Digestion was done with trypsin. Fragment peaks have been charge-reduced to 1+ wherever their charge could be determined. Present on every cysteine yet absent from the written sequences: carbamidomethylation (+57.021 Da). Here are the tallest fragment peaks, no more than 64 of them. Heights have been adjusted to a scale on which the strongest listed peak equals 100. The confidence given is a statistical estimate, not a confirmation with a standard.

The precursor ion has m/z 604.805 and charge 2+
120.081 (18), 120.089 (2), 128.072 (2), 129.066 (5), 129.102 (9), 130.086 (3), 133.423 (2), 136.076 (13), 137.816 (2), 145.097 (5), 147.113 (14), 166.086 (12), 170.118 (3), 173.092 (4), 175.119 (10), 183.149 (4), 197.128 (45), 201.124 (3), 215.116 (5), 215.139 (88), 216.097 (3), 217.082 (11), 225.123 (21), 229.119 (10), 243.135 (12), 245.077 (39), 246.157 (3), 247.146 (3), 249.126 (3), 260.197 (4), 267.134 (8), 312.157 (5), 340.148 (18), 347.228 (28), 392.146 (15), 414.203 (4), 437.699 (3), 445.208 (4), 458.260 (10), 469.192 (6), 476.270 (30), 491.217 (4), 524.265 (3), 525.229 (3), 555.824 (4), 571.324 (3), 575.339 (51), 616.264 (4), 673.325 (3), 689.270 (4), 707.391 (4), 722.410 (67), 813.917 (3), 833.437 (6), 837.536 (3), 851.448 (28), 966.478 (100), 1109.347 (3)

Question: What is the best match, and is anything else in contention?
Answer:
* EIDEFVESLK - near certain, 99%

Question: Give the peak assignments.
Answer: 120.081: imm. F; 129.102: y1-H2O; 130.086: y1-NH3; 147.113: y1; 201.124: internal-SL; 215.139: a2; 217.082: internal-ES; 225.123: b2-H2O; 229.119: internal-ID; 243.135: b2; 245.077: internal-DE; 247.146: internal-FV; 260.197: y2; 340.148: b3-H2O; 347.228: y3; 392.146: internal-DEF; 458.260: y4-H2O; 469.192: b4-H2O; 476.270: y4; 491.217: internal-DEFV; 575.339: y5; 616.264: b5-H2O; 722.410: y6; 833.437: y7-H2O; 851.448: y7; 966.478: y8

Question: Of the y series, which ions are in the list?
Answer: y1, y2, y3, y4, y5, y6, y7 and y8.

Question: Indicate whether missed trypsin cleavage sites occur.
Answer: No missed sites.

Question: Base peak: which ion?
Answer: m/z 966.478 represents y8, namely the last 8 residues (DEFVESLK), charge 1+.

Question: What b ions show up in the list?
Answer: b2.